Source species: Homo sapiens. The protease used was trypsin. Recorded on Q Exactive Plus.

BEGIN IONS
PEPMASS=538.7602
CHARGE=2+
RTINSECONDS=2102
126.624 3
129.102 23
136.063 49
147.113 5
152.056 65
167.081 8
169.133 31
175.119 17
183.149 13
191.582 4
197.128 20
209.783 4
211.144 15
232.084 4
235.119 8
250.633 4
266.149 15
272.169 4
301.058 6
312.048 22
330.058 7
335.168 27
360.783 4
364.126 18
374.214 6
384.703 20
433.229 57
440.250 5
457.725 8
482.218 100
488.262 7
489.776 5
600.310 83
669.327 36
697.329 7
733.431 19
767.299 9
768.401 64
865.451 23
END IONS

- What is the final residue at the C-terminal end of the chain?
  Arginine, symbol R.

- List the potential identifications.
  IPVS[+79.9663]PEQAR, almost certain, 99%

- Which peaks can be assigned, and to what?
  175.119: y1 | 374.214: y3 | 600.310: y5 | 482.218: y8^2 | 211.144: b2 | 669.327: y6-H3PO4 | 335.168: y6-H3PO4^2 | 768.401: y7-H3PO4 | 384.703: y7-H3PO4^2 | 865.451: y8-H3PO4 | 433.229: y8-H3PO4^2 | 183.149: a2 | 489.776: p-H3PO4^2 | 169.133: int. PV-CO | 197.128: int. PV | 364.126: int. PVS[+79.9663]

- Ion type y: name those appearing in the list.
  y1, y3, y5 and y8.

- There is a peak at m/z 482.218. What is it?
  The ion at m/z 482.218 is y8^2, corresponding to the last 8 residues (PVSPEQAR), charge 2+.

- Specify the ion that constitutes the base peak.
  The peak at m/z 482.218 is the ion y8^2, which here means the last 8 residues (PVSPEQAR), charge 2+.

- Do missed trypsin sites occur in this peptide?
  No.